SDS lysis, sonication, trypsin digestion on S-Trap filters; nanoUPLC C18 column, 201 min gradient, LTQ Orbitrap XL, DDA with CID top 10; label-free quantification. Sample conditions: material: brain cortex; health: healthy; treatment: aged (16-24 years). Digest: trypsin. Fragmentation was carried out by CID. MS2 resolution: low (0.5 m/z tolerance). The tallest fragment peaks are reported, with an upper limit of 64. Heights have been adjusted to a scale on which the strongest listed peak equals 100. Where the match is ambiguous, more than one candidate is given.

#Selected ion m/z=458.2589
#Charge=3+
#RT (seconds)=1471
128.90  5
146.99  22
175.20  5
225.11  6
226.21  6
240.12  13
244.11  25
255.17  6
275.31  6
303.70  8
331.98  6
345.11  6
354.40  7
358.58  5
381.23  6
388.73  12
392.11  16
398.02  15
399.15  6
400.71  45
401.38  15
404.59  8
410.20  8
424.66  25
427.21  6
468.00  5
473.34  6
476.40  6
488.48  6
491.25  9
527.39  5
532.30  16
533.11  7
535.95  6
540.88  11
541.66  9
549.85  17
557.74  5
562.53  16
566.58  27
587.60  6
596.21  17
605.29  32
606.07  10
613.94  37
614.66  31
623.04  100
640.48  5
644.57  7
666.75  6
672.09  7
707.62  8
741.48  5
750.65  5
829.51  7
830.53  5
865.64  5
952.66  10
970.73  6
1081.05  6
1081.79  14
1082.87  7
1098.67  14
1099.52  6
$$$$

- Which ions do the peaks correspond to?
    146.99 y1 +Q
  275.31 y2 +K
  491.25 y4 +SE
  488.48 y9²⁺
  566.58 y10²⁺ +R
  623.04 y11²⁺ +I
  1098.67 b10
  549.85 b10²⁺
  613.94 b11²⁺ +K
  225.11 b2-NH3
  381.23 b3-NH3
  540.88 b10-H2O²⁺
  398.02 b3 or b7-NH3²⁺
  1099.52 b10 13C

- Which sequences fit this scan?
  KIRPQTSASEKQ
Match probability: 99%

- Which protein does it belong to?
  Peroxiredoxin-like 2A (PRXL2A, Q3ZBK2), residues 207 to 218.

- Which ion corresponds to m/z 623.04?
  The m/z 623.04 peak is y11²⁺, meaning the last 11 residues (IRPQTSASEKQ), charge 2+.

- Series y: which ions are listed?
  y1, y2, y4, y9, y10 and y11.